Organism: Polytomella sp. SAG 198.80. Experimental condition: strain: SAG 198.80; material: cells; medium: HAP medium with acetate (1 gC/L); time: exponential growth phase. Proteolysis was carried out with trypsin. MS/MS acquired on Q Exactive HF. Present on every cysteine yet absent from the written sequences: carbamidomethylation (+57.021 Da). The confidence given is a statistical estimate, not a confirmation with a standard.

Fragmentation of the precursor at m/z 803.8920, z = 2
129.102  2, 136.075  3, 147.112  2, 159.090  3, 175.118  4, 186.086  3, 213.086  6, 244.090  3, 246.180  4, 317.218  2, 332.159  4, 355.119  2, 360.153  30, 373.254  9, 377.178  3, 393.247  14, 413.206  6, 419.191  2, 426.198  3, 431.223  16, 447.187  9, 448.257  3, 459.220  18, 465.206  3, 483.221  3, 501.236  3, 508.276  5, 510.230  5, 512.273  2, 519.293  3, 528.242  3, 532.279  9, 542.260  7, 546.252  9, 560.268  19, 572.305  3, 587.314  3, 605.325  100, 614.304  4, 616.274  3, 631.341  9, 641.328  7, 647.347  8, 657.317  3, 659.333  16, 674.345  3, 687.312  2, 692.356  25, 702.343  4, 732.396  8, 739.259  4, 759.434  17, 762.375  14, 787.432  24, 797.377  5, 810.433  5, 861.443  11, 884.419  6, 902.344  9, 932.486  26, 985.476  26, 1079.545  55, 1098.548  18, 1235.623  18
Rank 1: GQGEGVFAVDQAMAVK, 99%
PTMs: none
Elemental formula: C69H111N19O23S
Share of listed intensity explained: 28%
Cleavages seen: 12 of 15
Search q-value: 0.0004
Residues the ladder does not order: G1-Q2, G3-E4, G5-V6
Annotated peaks:
- 1079.55: y10
- 932.49: y9
- 1235.62: y12
- 431.22: y8 2+
- 762.38: y7
- 861.44: y8
- 647.35: y6
- 510.23: b6-H2O
- 702.34: y14-H2O 2+
- 246.18: y2
- 244.09: int GEG
- 448.26: y4
- 528.24: b6
- 186.09: b2
- 519.29: y5
- 355.12: b4-NH3
- 129.10: y1-H2O
- 147.11: y1
- 317.22: y3